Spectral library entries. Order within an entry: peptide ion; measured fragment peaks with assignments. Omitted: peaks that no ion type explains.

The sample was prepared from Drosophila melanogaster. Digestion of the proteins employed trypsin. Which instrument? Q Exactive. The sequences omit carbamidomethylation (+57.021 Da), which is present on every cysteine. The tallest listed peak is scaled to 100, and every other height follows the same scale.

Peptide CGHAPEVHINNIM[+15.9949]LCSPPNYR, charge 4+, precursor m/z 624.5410
'1489.65': 40.3 (b13+)
'1342.63': 51.7 (b12+)
'1229.54': 100.0 (b11+)
'1006.47': 4.5 (y8+)
'893.39': 14.0 (y7+)
'733.37': 40.0 (y6+)
'646.33': 34.5 (y5+)
'606.76': 4.0 (b11-NH3++)
'549.28': 15.2 (y4+)
'497.23': 4.1 (b13+++)
'426.15': 9.5 (b4+)
'355.12': 7.4 (b3+)
'323.67': 10.1 (y5++)
'175.12': 9.0 (y1+)
'136.08': 7.2 (imm(Y))
'133.04': 13.3 (a1+)
'110.07': 16.9 (imm(H))
Confidence: 0.99

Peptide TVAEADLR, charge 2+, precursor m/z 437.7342
'674.34': 63.0 (y6+)
'603.30': 5.2 (y5+)
'474.27': 11.5 (y4+)
'387.21': 1.4 (y7++)
'288.20': 49.7 (y2+)
'272.16': 1.7 (b3+)
'271.18': 2.3 (y2-NH3+)
'201.12': 20.8 (b2+)
'201.09': 5.1 (int(AE))
'175.12': 13.7 (y1+)
'173.13': 100.0 (a2+)
'173.09': 4.7 (int(AE-CO))
'171.11': 1.5 (int(VA))
'158.09': 1.4 (y1-NH3+)
'143.12': 3.2 (int(VA-CO))
'102.06': 1.4 (imm(E))
Confidence: 0.99

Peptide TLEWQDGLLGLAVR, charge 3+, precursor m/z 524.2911
'830.36': 4.6 (b7+)
'628.42': 42.1 (y6+)
'515.33': 100.0 (y5+)
'458.31': 13.7 (y4+)
'345.22': 14.9 (y3+)
'243.13': 2.6 (int(LE))
'215.14': 9.2 (b2+)
'187.14': 19.6 (a2+)
'175.12': 11.6 (y1+)
'171.11': 4.1 (int(GL))
'143.12': 13.2 (int(GL-CO))
Confidence: 0.99

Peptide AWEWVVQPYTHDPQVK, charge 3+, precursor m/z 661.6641
'1725.86': 7.6 (y14+)
'1596.81': 5.0 (y13+)
'1410.74': 13.1 (y12+)
'1195.57': 32.4 (y10-NH3+)
'1084.54': 100.0 (y9+)
'824.42': 5.0 (y7+)
'723.37': 3.0 (y6+)
'656.34': 3.9 (y11++)
'614.25': 18.7 (int(PYTHD))
'597.80': 6.6 (y10-H2O++)
'514.27': 2.6 (int(EWVV))
'471.29': 44.1 (y4+)
'415.20': 12.2 (int(EWV))
'397.19': 11.4 (int(EWV-H2O))
'387.17': 10.5 (b3+)
'325.19': 3.3 (int(VQP))
'258.12': 52.4 (b2+)
'246.18': 2.9 (y2+)
'230.13': 30.5 (a2+)
'159.09': 13.6 (imm(W))
'147.11': 4.6 (y1+)
'129.10': 18.8 (y1-H2O+)
'102.06': 4.7 (imm(E))
'101.07': 5.7 (imm(Q))
Confidence: 0.99

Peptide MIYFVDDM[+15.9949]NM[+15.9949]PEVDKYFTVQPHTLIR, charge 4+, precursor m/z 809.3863
'2581.22': 13.2 (y21+)
'1943.04': 59.7 (y16+)
'1502.83': 6.4 (y12+)
'1291.09': 6.3 (y21++)
'1211.70': 3.5 (y10+)
'1102.55': 3.8 (y18++)
'1064.62': 12.3 (y9+)
'963.56': 10.5 (y8+)
'963.01': 2.6 (y16-H2O++)
'894.43': 11.5 (y22+++ isotope)
'894.10': 4.5 (y22+++)
'864.51': 17.0 (y7+)
'861.07': 4.0 (y21+++)
'736.45': 88.0 (y6+)
'718.43': 4.0 (y6-H2O+)
'648.35': 7.4 (y16+++)
'555.27': 2.8 (b4+)
'492.14': 3.0 (int(DDM[+15.9949]N))
'441.20': 2.8 (int(PEVD))
'424.24': 6.8 (y7-NH3++)
'410.21': 5.0 (int(YFV))
'408.19': 20.3 (b3+)
'368.73': 6.8 (y6++)
'311.14': 27.8 (int(YF))
'283.14': 45.0 (int(YF-CO))
'277.15': 3.1 (int(IY))
'245.13': 43.3 (b2+)
'227.10': 3.1 (int(PE))
'217.14': 100.0 (a2+)
'201.12': 3.6 (int(TV))
'175.12': 11.8 (y1+)
'136.08': 57.8 (imm(Y))
'120.08': 23.2 (imm(F))
'104.05': 12.3 (imm(M))
Confidence: 0.99

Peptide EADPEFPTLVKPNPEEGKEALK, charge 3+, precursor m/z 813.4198
'2123.13': 25.8 (y19+)
'1897.04': 22.1 (y17+)
'1749.98': 100.0 (y16+)
'1339.70': 6.4 (y12+)
'1211.62': 15.2 (y11+)
'1013.54': 1.9 (y18++)
'1000.52': 2.3 (y9+)
'949.02': 3.2 (y17++)
'940.02': 1.7 (y17-H2O++)
'866.48': 4.2 (y16-H2O++)
'826.96': 1.8 (y15++)
'719.89': 1.2 (y13++)
'708.38': 5.1 (y19+++)
'689.27': 3.0 (b6+)
'524.20': 4.5 (b5-H2O+)
'500.77': 1.1 (y9++)
'411.26': 5.7 (int(PTLV))
'395.16': 3.2 (b4-H2O+)
'374.17': 6.0 (int(PEF))
'342.13': 4.8 (int(DPE))
'331.24': 1.3 (y3+)
'312.19': 4.3 (int(PTL))
'298.10': 4.7 (b3-H2O+)
'294.18': 3.2 (int(PTL-H2O))
'227.10': 19.4 (int(PE))
'199.11': 6.8 (int(PT))
'183.08': 4.2 (b2-H2O+)
'173.09': 2.0 (a2+)
'147.11': 1.6 (y1+)
'129.10': 5.5 (y1-H2O+)
'120.08': 1.8 (imm(F))
'102.05': 1.6 (a1+)
Confidence: 0.99